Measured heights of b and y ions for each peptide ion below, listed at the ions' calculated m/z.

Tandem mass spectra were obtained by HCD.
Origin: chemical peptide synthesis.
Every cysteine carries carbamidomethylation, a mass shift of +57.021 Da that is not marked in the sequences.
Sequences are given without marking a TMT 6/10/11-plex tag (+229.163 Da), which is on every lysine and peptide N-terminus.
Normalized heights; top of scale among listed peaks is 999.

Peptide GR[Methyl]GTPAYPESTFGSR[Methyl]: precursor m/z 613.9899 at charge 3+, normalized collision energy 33
[189.135,220] "y1"
[257.669,40] "b3(2+)"
[308.192,50] "b4(2+)"
[333.188,90] "y3"
[392.237,519] "b6(2+)"
[447.719,899] "y8(2+)"
[473.769,989] "b7(2+)"
[480.257,170] "y4"
[522.295,110] "b8(2+)"
[529.251,120] "y9(2+)"
[581.304,160] "y5"
[586.817,310] "b9(2+)"
[615.378,60] "b4"
[630.333,70] "b10(2+)"
[668.336,490] "y6"
[680.857,130] "b11(2+)"
[754.391,80] "b12(2+)"
[777.389,50] "y14(2+)"
[782.901,90] "b13(2+)"
[783.467,280] "b6"
[797.379,320] "y7"
[826.418,110] "b14(2+)"
[894.432,999] "y8"
[946.531,360] "b7"
[1225.585,50] "y11"

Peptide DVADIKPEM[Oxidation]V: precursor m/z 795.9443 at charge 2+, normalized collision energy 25
[265.122,70] "y2"
[345.197,320] "b1"
[444.266,200] "b2"
[491.217,350] "y4"
[515.303,170] "b3"
[550.839,889] "b6(2+)"
[599.366,50] "b7(2+)"
[630.330,999] "b4"
[663.887,470] "b8(2+)"
[737.405,270] "b9(2+)"
[743.414,200] "b5"
[848.475,190] "y5"
[961.559,470] "y6"
[1076.586,90] "y7"
[1100.672,250] "b6"
[1147.623,120] "y8"
[1246.691,60] "y9"

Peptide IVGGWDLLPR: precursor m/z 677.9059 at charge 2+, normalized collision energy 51
[175.119,772] "y1"
[272.172,726] "y2"
[343.254,999] "b1"
[385.256,102] "y3"
[442.323,363] "b2"
[498.340,500] "y4"
[499.344,397] "b3"
[556.366,375] "b4"
[613.367,34] "y5"
[742.445,68] "b5"
[856.468,11] "y7"
[857.472,409] "b6"
[913.489,23] "y8"
[1012.557,11] "y9"

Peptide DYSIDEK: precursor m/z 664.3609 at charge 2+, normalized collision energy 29
[345.197,380] "b1"
[376.276,240] "y1"
[505.318,999] "y2"
[508.260,150] "b2"
[595.292,130] "b3"
[620.345,190] "y3"
[708.377,120] "b4"
[733.429,100] "y4"
[820.461,190] "y5"
[823.404,959] "b5"
[952.446,200] "b6"
[983.525,310] "y6"

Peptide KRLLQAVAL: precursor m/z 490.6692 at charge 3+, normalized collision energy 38
[132.102,260] "y1"
[203.139,190] "y2"
[372.268,20] "b2(2+)"
[428.810,10] "b3(2+)"
[485.352,50] "b4(2+)"
[549.382,500] "b5(2+)"
[584.900,999] "b6(2+)"
[634.434,420] "b7(2+)"
[669.953,140] "b8(2+)"
[1168.793,10] "b6"